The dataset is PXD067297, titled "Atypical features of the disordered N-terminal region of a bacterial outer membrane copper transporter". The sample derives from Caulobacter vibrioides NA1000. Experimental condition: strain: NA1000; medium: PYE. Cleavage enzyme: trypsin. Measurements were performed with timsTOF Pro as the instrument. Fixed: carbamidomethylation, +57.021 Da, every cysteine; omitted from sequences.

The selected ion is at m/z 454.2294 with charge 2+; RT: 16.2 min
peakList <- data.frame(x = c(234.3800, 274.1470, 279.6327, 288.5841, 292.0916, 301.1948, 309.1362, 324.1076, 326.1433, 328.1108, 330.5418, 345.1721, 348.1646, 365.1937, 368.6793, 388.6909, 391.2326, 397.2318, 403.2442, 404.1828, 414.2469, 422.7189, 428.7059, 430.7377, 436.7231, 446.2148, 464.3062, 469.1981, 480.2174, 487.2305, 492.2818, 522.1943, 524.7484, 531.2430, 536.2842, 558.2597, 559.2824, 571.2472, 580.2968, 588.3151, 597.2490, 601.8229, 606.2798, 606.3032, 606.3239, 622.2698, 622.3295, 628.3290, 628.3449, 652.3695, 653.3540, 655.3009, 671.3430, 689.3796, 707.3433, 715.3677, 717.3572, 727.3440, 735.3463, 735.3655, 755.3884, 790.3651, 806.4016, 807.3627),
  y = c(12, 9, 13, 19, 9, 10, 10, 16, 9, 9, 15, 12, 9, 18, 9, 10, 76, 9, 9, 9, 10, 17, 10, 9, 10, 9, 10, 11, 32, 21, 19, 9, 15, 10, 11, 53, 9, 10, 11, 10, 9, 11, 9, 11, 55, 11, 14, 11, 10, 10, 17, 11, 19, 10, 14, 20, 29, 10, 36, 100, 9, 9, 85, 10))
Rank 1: TAENTPFK
Certainty: 0.99
Modifications: none; Molecular formula: C40H62N10O14; Precursor mass error: -0.5 ppm; Intensity explained: 34%; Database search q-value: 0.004; From protein: Xaa-pro dipeptidyl-peptidase (CCNA_02237, A0A0H3CBJ5); Organism: Caulobacter vibrioides; Precursor neutral mass: 906.444 Da; Order not shown by the fragments: P6-K8
Fragment matches: y3 at 391.2326; y4 at 492.2818; y5 at 606.3239; y6 at 735.3655; y7 at 806.4016; y5-18 at 588.3151; y6-18 at 717.3572; b6-17 at 597.2490